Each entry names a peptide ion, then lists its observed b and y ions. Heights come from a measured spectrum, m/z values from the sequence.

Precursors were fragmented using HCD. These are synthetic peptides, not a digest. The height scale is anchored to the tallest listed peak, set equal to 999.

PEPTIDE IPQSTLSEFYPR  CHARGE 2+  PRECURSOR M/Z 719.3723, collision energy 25
    175.119 = 6 = y1
    211.144 = 51 = b2
    272.172 = 61 = y2
    339.203 = 32 = b3
    399.693 = 1 = y6(2+)
    426.235 = 25 = b4
    435.235 = 37 = y3
    506.759 = 1 = y8(2+)
    527.282 = 34 = b5
    582.303 = 42 = y4
    614.304 = 42 = y10(2+)
    640.366 = 21 = b6
    662.830 = 999 = y11(2+)
    711.346 = 44 = y5
    727.398 = 6 = b7
    798.378 = 114 = y6
    856.441 = 10 = b8
    911.462 = 64 = y7
    1003.509 = 8 = b9
    1012.510 = 53 = y8
    1099.542 = 142 = y9
    1166.573 = 14 = b10
    1227.600 = 97 = y10
    1324.653 = 18 = y11

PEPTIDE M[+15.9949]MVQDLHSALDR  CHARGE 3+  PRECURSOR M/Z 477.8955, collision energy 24
    175.119 = 100 = y1
    279.083 = 194 = b2
    349.683 = 160 = y6(2+)
    378.152 = 164 = b3
    403.230 = 35 = y3
    406.225 = 504 = y7(2+)
    436.194 = 34 = b7(2+)
    463.738 = 149 = y8(2+)
    474.267 = 106 = y4
    527.767 = 578 = y9(2+)
    561.299 = 411 = y5
    577.302 = 999 = y10(2+)
    621.237 = 71 = b5
    642.822 = 337 = y11(2+)
    698.358 = 101 = y6
    926.469 = 78 = y8
    1054.528 = 20 = y9

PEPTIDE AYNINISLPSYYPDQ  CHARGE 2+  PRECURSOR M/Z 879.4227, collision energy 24
    147.076 = 88 = y1
    235.108 = 10 = b2
    262.103 = 54 = y2
    349.151 = 83 = b3
    359.156 = 999 = y3
    462.235 = 50 = b4
    522.219 = 250 = y4
    576.278 = 68 = b5
    685.283 = 30 = y5
    689.362 = 208 = b6
    772.315 = 8 = y6
    776.394 = 79 = b7
    869.368 = 862 = y7
    889.478 = 176 = b8
    982.452 = 99 = y8
    986.531 = 7 = b9
    1069.484 = 115 = y9
    1073.563 = 6 = b10
    1182.568 = 17 = y10
    1236.626 = 29 = b11
    1296.611 = 21 = y11
    1399.689 = 91 = b12

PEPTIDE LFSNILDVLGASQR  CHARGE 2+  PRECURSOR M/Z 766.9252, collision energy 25
    175.119 = 103 = y1
    261.160 = 268 = b2
    303.178 = 43 = y2
    348.192 = 71 = b3
    390.210 = 246 = y3
    461.247 = 137 = y4
    462.235 = 229 = b4
    518.268 = 792 = y5
    575.319 = 415 = b5
    631.352 = 529 = y6
    636.849 = 68 = y12(2+)
    688.403 = 111 = b6
    710.383 = 38 = y13(2+)
    730.421 = 234 = y7
    845.448 = 653 = y8
    902.498 = 139 = b8
    958.532 = 999 = y9
    1015.582 = 107 = b9
    1071.616 = 124 = y10
    1072.604 = 52 = b10
    1185.659 = 100 = y11
    1272.691 = 254 = y12

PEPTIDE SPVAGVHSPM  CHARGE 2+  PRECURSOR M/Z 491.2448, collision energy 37
    150.058 = 95 = y1
    185.092 = 999 = b2
    247.111 = 974 = y2
    284.160 = 242 = b3
    334.143 = 197 = y3
    355.198 = 95 = b4
    412.219 = 127 = b5
    447.729 = 50 = y9(2+)
    471.202 = 194 = y4
    511.287 = 72 = b6
    627.292 = 118 = y6
    648.346 = 114 = b7
    698.329 = 303 = y7
    797.397 = 164 = y8

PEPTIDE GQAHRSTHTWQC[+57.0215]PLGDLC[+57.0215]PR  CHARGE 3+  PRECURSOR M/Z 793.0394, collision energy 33
    175.119 = 57 = y1
    186.087 = 60 = b2
    272.172 = 34 = y2
    432.202 = 33 = y3
    438.215 = 149 = b8(2+)
    464.239 = 140 = y8(2+)
    488.739 = 241 = b9(2+)
    544.255 = 40 = y9(2+)
    545.286 = 386 = y4
    581.779 = 151 = b10(2+)
    645.808 = 202 = b11(2+)
    701.324 = 40 = y11(2+)
    717.335 = 317 = y6
    725.823 = 170 = b12(2+)
    830.419 = 58 = y7
    875.423 = 209 = b8
    916.916 = 42 = b16(2+)
    927.472 = 999 = y8
    1087.502 = 508 = y9
    1215.561 = 118 = y10
    1401.640 = 118 = y11

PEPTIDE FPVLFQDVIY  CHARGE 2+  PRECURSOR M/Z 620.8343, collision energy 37
    182.081 = 999 = y1
    245.128 = 220 = b2
    295.165 = 272 = y2
    344.197 = 279 = b3
    457.281 = 504 = b4
    604.349 = 180 = b5
    732.408 = 118 = b6
    847.435 = 619 = b7